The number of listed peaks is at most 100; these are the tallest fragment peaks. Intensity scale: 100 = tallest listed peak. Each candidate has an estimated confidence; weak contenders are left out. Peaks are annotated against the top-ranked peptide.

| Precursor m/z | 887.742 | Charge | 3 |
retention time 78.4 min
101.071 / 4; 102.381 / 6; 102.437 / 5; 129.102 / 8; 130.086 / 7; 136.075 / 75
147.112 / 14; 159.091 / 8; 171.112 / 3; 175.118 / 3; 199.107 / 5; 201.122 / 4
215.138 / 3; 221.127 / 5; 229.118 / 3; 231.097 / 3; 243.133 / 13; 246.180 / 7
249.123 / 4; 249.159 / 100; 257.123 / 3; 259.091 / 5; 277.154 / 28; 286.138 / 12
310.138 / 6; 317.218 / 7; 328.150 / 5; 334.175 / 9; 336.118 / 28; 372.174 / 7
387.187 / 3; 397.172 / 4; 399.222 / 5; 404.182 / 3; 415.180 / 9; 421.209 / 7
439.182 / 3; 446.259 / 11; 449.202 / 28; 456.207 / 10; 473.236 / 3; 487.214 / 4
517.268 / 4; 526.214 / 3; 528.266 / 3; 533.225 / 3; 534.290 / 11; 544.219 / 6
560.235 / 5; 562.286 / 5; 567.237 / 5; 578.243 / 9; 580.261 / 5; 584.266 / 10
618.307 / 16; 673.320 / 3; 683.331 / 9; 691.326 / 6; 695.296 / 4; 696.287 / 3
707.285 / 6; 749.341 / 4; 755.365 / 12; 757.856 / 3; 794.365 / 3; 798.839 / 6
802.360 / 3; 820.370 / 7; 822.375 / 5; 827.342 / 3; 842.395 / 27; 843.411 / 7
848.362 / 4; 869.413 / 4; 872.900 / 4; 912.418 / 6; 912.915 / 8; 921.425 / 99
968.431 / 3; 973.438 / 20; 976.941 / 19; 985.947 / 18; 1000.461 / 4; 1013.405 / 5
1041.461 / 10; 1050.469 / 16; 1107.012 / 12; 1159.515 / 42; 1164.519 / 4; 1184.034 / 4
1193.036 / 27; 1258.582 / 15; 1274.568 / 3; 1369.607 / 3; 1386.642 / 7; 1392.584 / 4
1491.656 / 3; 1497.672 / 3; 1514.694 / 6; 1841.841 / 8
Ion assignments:
y1 147.11
y2 246.18
y3 317.22
y4 446.26
y6 618.31
y7 755.37
y8 842.40
y9 973.44
y10 1159.52
y10^2 580.26
y11 1258.58
y12 1386.64
y13 1514.69
y13^2 757.86
y14^2 822.38
y15^2 872.90
y16 1841.84
y16^2 921.43
y17^2 985.95
y18^2 1050.47
y19^2 1107.01
y20^2 1164.52
y21^2 1193.04
y22^2 1274.57
b2 277.15
b3 334.18
b4 449.20
b5 562.29
b6 691.33
b7 820.37
y1-H2O 129.10
y1-NH3 130.09
y12-NH3 1369.61
y13-NH3 1497.67
y13-NH3^2 749.34
y16-H2O^2 912.42
y16-NH3^2 912.92
y17-H2O^2 976.94
y18-H2O^2 1041.46
y21-H2O^2 1184.03
b6-H2O 673.32
b7-H2O 802.36
b9-H2O 1000.46
a2 249.16
a4 421.21
a5 534.29
internal AV 171.11
internal PT 199.11
internal DL-CO 201.12
internal LE-CO 215.14
internal DL 229.12
internal TE 231.10
internal LE 243.13
internal QQ 257.12
internal EE 259.09
internal GDL 286.14
internal EPT-H2O 310.14
internal EPT 328.15
internal YGD 336.12
internal LEE 372.17
internal GDLE 415.18
internal PTEQ 456.21
internal TEQQ 487.21
internal PTEQQ 584.27
internal PTEQQV 683.33
imm. Q 101.07
imm. Y 136.08
imm. W 159.09
Putative peptide: LYGDLEEPTEQQVWMSHGDEAVK
Estimated confidence: near certain
Competing matches: none found
Modifications: none
Source protein: GMP synthase [glutamine-hydrolyzing] (AXG93_1200s1670, A0A176WLP6)

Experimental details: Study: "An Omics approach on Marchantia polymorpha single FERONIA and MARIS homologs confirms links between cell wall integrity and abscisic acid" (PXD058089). The origin of the sample is Marchantia polymorpha. Digestion was done with trypsin. Instrument = Q Exactive Plus; fragmentation = HCD.